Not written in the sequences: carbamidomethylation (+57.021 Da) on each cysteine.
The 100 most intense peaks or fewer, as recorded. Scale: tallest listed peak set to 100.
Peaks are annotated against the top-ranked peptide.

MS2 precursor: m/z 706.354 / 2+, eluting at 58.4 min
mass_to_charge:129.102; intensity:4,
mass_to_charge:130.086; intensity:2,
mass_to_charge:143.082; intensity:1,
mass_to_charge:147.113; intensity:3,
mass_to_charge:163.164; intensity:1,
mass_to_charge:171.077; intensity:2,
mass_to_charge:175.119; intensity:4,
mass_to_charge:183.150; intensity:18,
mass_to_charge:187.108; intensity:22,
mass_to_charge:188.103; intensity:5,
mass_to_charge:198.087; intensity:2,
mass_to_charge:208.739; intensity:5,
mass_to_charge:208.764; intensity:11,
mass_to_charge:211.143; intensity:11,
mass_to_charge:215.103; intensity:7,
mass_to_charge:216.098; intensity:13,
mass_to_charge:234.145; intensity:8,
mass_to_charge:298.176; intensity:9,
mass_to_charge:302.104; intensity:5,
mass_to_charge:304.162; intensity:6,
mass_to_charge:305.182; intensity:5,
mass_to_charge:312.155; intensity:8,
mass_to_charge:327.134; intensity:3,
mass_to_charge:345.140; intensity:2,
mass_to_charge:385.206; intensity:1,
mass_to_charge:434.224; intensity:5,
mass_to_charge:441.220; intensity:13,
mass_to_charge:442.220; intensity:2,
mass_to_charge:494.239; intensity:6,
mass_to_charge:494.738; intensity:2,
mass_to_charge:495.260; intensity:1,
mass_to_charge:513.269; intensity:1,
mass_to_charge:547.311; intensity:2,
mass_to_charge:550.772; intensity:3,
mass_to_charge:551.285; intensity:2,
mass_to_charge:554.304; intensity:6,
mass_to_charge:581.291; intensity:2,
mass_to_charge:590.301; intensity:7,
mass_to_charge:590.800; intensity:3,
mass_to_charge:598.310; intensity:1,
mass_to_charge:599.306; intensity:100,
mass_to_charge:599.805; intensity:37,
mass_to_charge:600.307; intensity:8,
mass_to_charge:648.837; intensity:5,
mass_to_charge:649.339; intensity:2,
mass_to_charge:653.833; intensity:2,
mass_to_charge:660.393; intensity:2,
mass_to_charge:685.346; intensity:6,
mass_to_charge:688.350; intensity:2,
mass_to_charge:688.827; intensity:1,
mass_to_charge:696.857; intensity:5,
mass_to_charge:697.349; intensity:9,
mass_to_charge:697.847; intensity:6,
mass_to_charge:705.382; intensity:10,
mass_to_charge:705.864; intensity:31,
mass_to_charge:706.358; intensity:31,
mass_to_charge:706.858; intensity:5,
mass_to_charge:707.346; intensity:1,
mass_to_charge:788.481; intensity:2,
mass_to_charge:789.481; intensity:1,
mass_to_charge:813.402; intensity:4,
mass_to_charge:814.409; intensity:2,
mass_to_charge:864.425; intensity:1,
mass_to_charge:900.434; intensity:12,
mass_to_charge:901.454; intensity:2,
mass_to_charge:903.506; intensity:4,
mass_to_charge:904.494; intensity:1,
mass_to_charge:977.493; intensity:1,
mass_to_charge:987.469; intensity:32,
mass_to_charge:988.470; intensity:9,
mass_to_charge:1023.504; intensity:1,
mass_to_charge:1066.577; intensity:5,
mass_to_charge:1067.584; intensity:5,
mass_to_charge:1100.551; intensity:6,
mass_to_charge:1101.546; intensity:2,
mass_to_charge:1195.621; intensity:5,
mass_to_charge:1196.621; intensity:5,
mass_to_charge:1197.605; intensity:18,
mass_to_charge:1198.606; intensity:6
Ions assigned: y1 +R (175.12), y2 +E (304.16), y3 +H (441.22), y4 +I (554.30), y5 +M (685.35), y6 +Q (813.40), y7 +S (900.43), y8 +S (987.47), y8²⁺ (494.24), y9 +L (1100.55), y10 +P (1197.61), y11²⁺ +V (648.84), b2 +DV (215.10), b3 +P (312.16), b6 +LSS (599.31), y10-H2O²⁺ (590.30), b6-H2O (581.29), a2 (187.11), precursor-H2O²⁺ (697.35), precursor²⁺ (706.36), int(PL-CO) (183.15), int(PL) (211.14), int(PLS) (298.18), int(PLSS) (385.21), int(PLSSQ) (513.27), y3 isotope (442.22), y8²⁺ isotope (494.74), y10-H2O²⁺ isotope (590.80), b6 isotope (600.31), y11²⁺ isotope (649.34), precursor-H2O²⁺ isotope (697.85), precursor²⁺ isotope (706.86), y6 isotope (814.41), y8 isotope (988.47), y9 isotope (1101.55), y10 isotope (1198.61)
Peptide call: DVPLSSQMIHER
Confidence: very strong
Modifications: none
Calculated monoisotopic mass: 1410.6925 Da
Intensity explained: 65%
Backbone bonds with an ion: 11 of 11
Residues whose order the peaks leave open: none
Likely also present: NTEYDKLIEASK, charge 2, m/z 705.86; its peaks: y1 (147.11), b2 (216.10), y2 (234.15), y3 (305.18), b3 (345.14), y4 (434.22), y5 (547.31), y6 (660.39), b8 (977.49), y9 (1066.58), y10 (1195.62)

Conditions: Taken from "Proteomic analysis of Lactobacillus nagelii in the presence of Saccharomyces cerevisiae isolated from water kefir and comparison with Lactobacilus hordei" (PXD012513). The sample: organism: Liquorilactobacillus hordei; strain: TMW 1.1822; material: whole culture cells; treatment: none (single culture); time: 10 hour; medium: water kefir medium. Digest: trypsin. Instrument: Q Exactive HF (fragmentation by HCD).